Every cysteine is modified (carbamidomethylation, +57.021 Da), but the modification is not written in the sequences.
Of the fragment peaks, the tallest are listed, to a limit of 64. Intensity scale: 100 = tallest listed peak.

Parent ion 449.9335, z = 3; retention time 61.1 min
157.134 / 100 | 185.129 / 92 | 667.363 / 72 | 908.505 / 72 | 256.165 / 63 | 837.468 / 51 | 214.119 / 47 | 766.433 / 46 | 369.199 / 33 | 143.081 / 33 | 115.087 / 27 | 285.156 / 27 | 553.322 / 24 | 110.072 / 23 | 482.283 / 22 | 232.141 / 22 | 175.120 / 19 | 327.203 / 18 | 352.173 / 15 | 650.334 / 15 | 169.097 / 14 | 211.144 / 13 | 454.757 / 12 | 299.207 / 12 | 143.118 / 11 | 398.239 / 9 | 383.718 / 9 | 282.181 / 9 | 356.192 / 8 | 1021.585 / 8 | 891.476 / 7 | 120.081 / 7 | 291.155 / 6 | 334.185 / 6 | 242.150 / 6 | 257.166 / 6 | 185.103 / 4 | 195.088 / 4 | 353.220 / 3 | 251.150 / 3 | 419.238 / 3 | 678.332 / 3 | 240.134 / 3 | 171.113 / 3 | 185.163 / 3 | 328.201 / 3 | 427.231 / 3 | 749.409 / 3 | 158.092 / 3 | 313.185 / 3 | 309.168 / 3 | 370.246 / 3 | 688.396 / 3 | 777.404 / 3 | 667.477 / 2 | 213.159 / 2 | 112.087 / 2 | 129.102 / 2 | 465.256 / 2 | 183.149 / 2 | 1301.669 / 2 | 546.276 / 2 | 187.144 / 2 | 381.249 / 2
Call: IAAAIAAVNALHGR, probability 99%
Mods: none | Elemental formula: C59H102N20O16 | Theoretical neutral mass: 1346.7783 Da | Cleavages seen: 12 of 13 | From protein: RNA-binding protein 39 (RBM39, Q14498) | Position in protein: 481-494 | Organism: Homo sapiens | Precursor neutral mass: 1346.779 Da
Peak annotations: 110.072 H immonium, 112.087 R-NH3 immonium, 115.087 int AA-CO, 143.081 int AA, 143.118 int AV-CO, 157.134 a2, 158.092 y1-NH3, 171.113 int AV, 175.120 y1, 185.103 y3^2, 185.129 b2, 195.088 int HG, 214.119 int VN, 232.141 y2, 242.150 int AAV, 251.150 int LH, 256.165 b3, 285.156 int AVN, 299.207 a4, 327.203 b4, 334.185 y6^2, 352.173 y3-NH3, 356.192 int AAVN, 369.199 y3, 383.718 y7^2, 398.239 int VNAL, 419.238 y8^2, 454.757 y9^2, 465.256 y4-NH3, 482.283 y4, 553.322 y5, 650.334 y6-NH3, 667.363 y6, 749.409 y7-NH3, 766.433 y7, 837.468 y8, 891.476 y9-NH3, 908.505 y9, 1021.585 y10

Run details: This sample is of Homo sapiens origin. Fragmentation mode: HCD.